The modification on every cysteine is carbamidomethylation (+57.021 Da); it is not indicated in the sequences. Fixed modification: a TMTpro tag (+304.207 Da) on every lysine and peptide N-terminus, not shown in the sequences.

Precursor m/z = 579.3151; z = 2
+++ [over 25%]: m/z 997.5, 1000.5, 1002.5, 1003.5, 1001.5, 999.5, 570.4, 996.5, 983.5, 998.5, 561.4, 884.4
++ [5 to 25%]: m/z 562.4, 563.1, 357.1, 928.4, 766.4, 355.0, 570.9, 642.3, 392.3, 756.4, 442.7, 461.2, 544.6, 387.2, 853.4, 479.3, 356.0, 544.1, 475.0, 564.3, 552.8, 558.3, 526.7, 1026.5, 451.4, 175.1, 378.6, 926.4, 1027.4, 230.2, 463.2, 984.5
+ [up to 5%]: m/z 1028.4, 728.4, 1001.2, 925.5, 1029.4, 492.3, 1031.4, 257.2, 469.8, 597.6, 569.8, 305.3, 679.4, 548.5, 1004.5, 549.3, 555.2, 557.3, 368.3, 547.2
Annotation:
m/z 175.1: y1 +R
m/z 679.4: y5
m/z 766.4: y6 +S
m/z 392.3: b1 +S
m/z 479.3: b2 +S
m/z 642.3: b3 +Y
m/z 756.4: b4 +N
m/z 884.4: b5 +Q
m/z 983.5: b6 +V
m/z 257.2: y2-NH3
m/z 461.2: b2-H2O
m/z 451.4: a2
m/z 570.4: prec-H2O++
m/z 984.5: b6 13C
Ranking:
#1 SSYNQVR (confidence 99%)
PTMs: only the fixed ones
Chemical formula: C43[13C]7H81N13[15N]2O16
Monoisotopic mass: 1156.6161 Da
Precursor error: -0.4 ppm
Intensity explained: 19%
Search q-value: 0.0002
Protein match: Dimeric protein (KY5_3683c, A0A291QAI4)
Protein positions: 49-55

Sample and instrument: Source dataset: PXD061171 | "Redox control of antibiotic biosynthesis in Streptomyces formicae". organism=Streptomyces formicae. Conditions of this sample: material: whole-cell biomass; medium: SFM agar; time: 5 days growth. Digestion protease: trypsin. Instrument: Orbitrap Eclipse, CID. MS2 resolution: low (0.5 m/z tolerance).